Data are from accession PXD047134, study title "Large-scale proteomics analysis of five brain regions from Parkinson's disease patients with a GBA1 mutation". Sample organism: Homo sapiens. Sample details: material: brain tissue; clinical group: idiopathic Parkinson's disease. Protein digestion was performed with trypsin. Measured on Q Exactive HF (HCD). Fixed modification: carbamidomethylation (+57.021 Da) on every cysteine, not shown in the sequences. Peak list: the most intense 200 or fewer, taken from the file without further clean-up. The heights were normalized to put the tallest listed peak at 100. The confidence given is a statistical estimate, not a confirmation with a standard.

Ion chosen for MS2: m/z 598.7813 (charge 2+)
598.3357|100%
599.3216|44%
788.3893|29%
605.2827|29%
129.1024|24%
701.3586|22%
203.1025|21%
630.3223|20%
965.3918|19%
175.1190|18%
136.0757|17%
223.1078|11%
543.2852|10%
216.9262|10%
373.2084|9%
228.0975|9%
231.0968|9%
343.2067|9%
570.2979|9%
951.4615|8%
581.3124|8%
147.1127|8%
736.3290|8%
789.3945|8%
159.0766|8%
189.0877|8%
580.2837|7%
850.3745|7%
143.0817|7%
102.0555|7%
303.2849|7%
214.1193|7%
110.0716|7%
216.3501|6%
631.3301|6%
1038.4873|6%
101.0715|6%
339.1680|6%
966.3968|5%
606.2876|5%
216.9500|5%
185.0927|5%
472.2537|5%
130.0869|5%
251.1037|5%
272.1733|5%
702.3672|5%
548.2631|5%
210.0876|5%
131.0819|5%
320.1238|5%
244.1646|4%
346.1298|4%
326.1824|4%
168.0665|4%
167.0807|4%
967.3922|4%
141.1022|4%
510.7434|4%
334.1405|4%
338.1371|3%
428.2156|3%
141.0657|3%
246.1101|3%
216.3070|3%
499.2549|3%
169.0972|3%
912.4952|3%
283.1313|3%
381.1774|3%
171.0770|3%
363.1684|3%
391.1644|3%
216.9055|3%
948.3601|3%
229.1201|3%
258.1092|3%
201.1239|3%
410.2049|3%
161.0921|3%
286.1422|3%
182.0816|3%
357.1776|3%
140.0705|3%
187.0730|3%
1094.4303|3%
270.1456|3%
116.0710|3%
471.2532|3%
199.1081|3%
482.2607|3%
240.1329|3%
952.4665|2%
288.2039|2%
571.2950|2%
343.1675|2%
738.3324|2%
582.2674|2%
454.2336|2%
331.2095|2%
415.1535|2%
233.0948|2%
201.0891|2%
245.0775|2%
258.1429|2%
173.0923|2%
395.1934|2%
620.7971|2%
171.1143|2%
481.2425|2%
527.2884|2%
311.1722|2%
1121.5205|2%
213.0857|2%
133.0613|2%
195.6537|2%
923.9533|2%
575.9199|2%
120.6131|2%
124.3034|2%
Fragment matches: 175.12 [y1] | 343.21 [y3] | 472.25 [y4] | 543.29 [y5] | 630.32 [y6] | 701.36 [y7] | 788.39 [y8] | 951.46 [y9] | 1038.49 [y10] | 159.08 [b2] | 246.11 [b3] | 326.18 [y3-NH3] | 510.74 [y10-H2O^2] | 141.07 [b2-H2O] | 228.10 [b3-H2O] | 391.16 [b4-H2O] | 131.08 [a2] | 320.12 [internal SSY-H2O] | 338.14 [internal SSY] | 102.06 [imm E] | 136.08 [imm Y] | 631.33 [y6 iso1] | 702.37 [y7 iso1] | 789.39 [y8 iso1] | 952.47 [y9 iso1]
Possible identities:
1. ASSYSASAEPAR | 99%
Modifications: none
Molecular formula: C49H77N15O20
Error: +0.9 ppm
Share of listed intensity explained: 27%
Bonds covered: 9 of 11
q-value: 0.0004
From protein: Enoyl-[acyl-carrier-protein] reductase, mitochondrial (MECR, Q9BV79)
Position in protein: 31-42
Organism: Homo sapiens
Termini: one end was not made by the enzyme
Residues the ladder does not order: A1-S2, P10-A11